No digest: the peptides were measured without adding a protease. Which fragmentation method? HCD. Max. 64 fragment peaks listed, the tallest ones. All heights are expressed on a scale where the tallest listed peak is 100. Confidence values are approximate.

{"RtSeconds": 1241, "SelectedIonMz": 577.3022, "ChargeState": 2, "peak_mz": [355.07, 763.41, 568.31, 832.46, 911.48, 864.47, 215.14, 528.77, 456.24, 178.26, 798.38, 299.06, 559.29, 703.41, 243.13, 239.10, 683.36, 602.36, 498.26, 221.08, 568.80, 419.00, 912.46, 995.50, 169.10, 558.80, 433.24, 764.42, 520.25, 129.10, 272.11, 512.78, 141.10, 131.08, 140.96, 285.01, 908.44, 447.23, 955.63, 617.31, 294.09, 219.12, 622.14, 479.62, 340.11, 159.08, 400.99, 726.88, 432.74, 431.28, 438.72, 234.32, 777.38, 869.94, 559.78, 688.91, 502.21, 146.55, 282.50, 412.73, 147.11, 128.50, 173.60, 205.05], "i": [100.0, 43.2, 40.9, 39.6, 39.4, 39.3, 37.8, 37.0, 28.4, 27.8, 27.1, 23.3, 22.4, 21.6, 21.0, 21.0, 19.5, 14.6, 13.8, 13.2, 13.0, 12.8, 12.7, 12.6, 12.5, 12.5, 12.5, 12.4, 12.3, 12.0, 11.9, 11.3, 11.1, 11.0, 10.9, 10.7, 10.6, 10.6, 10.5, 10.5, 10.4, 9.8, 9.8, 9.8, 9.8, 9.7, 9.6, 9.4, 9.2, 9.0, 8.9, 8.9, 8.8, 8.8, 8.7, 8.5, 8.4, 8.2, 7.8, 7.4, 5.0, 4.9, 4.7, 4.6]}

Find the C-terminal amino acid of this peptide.
That is lysine (K).

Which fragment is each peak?
147.11 y1 +K, 431.28 y4 +RAG, 683.36 y6 +DH, 798.38 y7 +D, 911.48 y8 +I, 456.24 y8 2+, 512.78 y9 2+ +I, 243.13 b2 +EI, 129.10 y1-H2O, 447.23 y8-H2O 2+, 215.14 a2

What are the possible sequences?
EIIDDHRAGK
Conf.: 99%

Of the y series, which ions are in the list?
y1, y4, y6, y7, y8 and y9.

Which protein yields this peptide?
Small ribosomal subunit protein uS8 (RPS15A, P62244), residues 51 to 60.